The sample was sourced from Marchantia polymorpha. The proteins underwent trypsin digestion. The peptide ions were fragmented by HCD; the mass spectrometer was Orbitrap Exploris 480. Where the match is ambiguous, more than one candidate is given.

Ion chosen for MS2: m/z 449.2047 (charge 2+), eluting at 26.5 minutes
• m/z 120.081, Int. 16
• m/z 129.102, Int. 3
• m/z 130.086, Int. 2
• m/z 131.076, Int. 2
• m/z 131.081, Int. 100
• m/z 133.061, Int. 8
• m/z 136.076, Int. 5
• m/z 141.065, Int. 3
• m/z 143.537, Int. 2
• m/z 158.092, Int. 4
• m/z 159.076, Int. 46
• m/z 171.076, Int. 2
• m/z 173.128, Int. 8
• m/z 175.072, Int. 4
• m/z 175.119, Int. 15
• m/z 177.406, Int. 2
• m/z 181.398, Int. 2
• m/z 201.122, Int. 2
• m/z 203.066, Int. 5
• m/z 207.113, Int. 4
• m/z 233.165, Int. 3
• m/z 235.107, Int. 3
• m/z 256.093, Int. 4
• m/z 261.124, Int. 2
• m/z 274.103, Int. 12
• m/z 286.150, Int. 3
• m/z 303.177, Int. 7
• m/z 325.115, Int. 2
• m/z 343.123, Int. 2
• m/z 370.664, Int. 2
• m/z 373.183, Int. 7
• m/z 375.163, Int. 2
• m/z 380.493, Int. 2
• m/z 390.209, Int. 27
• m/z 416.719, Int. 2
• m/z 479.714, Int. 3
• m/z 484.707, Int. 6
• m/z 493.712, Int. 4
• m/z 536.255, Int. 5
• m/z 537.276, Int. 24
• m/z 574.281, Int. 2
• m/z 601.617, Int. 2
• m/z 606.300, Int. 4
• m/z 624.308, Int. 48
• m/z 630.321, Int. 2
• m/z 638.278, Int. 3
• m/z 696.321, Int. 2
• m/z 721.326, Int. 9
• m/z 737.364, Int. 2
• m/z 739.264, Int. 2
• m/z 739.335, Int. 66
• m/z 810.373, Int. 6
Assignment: SADSFSGAR
Posterior probability: 99%
Mods: none
Formula: C36H56N12O15
Calculated monoisotopic mass: 896.3988 Da
Error: -4.4 ppm
Cleavages seen: 7 of 8
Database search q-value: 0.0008
Observed mass: 896.395 Da
Termini: one end was not made by the enzyme
Order taken from the database: G7-A8
Ions assigned:
• m/z 120.081, Int. 16 Imm-F
• m/z 129.102, Int. 3 unknown
• m/z 130.086, Int. 2 unknown
• m/z 131.076, Int. 2 unknown
• m/z 131.081, Int. 100 a2
• m/z 133.061, Int. 8 unknown
• m/z 136.076, Int. 5 unknown
• m/z 141.065, Int. 3 b2-H2O
• m/z 143.537, Int. 2 unknown
• m/z 158.092, Int. 4 y1-NH3
• m/z 159.076, Int. 46 b2
• m/z 171.076, Int. 2 unknown
• m/z 173.128, Int. 8 unknown
• m/z 175.072, Int. 4 internal DS-CO
• m/z 175.119, Int. 15 y1
• m/z 177.406, Int. 2 unknown
• m/z 181.398, Int. 2 unknown
• m/z 201.122, Int. 2 unknown
• m/z 203.066, Int. 5 internal DS
• m/z 207.113, Int. 4 internal SF-CO
• m/z 233.165, Int. 3 unknown
• m/z 235.107, Int. 3 internal SF
• m/z 256.093, Int. 4 b3-H2O
• m/z 261.124, Int. 2 unknown
• m/z 274.103, Int. 12 b3
• m/z 286.150, Int. 3 y3-NH3
• m/z 303.177, Int. 7 y3
• m/z 325.115, Int. 2 unknown
• m/z 343.123, Int. 2 b4-H2O
• m/z 370.664, Int. 2 unknown
• m/z 373.183, Int. 7 y4-NH3
• m/z 375.163, Int. 2 unknown
• m/z 380.493, Int. 2 unknown
• m/z 390.209, Int. 27 y4
• m/z 416.719, Int. 2 unknown
• m/z 479.714, Int. 3 unknown
• m/z 484.707, Int. 6 unknown
• m/z 493.712, Int. 4 unknown
• m/z 536.255, Int. 5 unknown
• m/z 537.276, Int. 24 y5
• m/z 574.281, Int. 2 unknown
• m/z 601.617, Int. 2 unknown
• m/z 606.300, Int. 4 y6-H2O
• m/z 624.308, Int. 48 y6
• m/z 630.321, Int. 2 unknown
• m/z 638.278, Int. 3 unknown
• m/z 696.321, Int. 2 unknown
• m/z 721.326, Int. 9 y7-H2O
• m/z 737.364, Int. 2 unknown
• m/z 739.264, Int. 2 unknown
• m/z 739.335, Int. 66 y7
• m/z 810.373, Int. 6 y8